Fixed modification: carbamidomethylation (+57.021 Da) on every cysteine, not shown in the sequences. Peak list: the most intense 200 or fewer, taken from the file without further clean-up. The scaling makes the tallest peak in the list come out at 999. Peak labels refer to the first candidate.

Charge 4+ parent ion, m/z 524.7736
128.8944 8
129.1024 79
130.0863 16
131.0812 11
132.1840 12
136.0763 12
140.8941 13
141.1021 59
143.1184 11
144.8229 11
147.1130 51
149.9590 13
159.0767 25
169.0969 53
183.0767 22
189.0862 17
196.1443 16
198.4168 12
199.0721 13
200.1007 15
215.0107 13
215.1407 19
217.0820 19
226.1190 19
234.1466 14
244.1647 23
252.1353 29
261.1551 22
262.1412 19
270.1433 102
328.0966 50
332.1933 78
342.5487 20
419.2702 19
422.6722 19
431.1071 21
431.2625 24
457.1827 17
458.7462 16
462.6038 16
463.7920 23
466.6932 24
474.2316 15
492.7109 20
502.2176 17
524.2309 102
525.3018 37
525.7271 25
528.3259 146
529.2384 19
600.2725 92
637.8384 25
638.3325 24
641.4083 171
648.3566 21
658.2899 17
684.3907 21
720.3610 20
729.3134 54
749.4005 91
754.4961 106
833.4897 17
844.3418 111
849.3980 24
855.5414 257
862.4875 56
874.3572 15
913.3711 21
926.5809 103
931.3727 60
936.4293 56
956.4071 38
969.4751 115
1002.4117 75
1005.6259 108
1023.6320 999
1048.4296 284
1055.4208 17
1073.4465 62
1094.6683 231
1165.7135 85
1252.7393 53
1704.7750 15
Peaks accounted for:
| m/z | ion |
|---|---|
| 129.1024 | y_1-H2O |
| 130.0863 | y_1-NH3 |
| 131.0812 | int. SA-CO |
| 141.1021 | int. AP-CO |
| 147.1130 | y_1 |
| 159.0767 | int. SA |
| 169.0969 | int. AP |
| 183.0767 | b_2-NH3 |
| 200.1007 | b_2 |
| 215.1407 | int. TL |
| 244.1647 | y_2 |
| 252.1353 | int. PAT-H2O |
| 270.1433 | int. PAT |
| 419.2702 | y_7-H2O^2+ |
| 422.6722 | b_7^2+ |
| 457.1827 | b_8-H2O^2+ |
| 463.7920 | y_8^2+ |
| 492.7109 | b_9-H2O^2+ |
| 528.3259 | y_4 |
| 529.2384 | int. QRED |
| 600.2725 | b_5 |
| 641.4083 | y_5 |
| 684.3907 | y_13^2+ |
| 729.3134 | b_6 |
| 754.4961 | y_6 |
| 844.3418 | b_7 |
| 855.5414 | y_7 |
| 913.3711 | b_8-H2O |
| 926.5809 | y_8 |
| 931.3727 | b_8 |
| 1002.4117 | b_9 |
| 1005.6259 | y_9-H2O |
| 1023.6320 | y_9 |
| 1073.4465 | b_10 |
| 1094.6683 | y_10 |
| 1165.7135 | y_11 |
| 1252.7393 | y_12 |
Rank 1: AQREDEDSAAPATLLQRPK
Assignment confidence: high, 99%
Formula: C87H146N28O32; Calculated mass: 2095.0658 Da; Bond coverage: 14 of 18; Source protein: ATP-binding cassette sub-family F member 1 (LOC113492531, A0A7E5VC04); Taxon: Trichoplusia ni; Order not fixed by the main ion series: A1-Q2, R3-D5, Q16-R17

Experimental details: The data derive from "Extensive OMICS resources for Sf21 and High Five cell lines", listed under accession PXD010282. The study's record names Spodoptera frugiperda and Trichoplusia ni. Experimental condition: strain: High Five; material: cells; extract: tryptic peptides, high pH reversed-phase prefractionated; method: MaxQuant Andromeda peak list, HCD FTMS. Digestion enzyme: trypsin. Peaks come from MaxQuant's processed lists, in which most multiply charged fragments are given as 1+.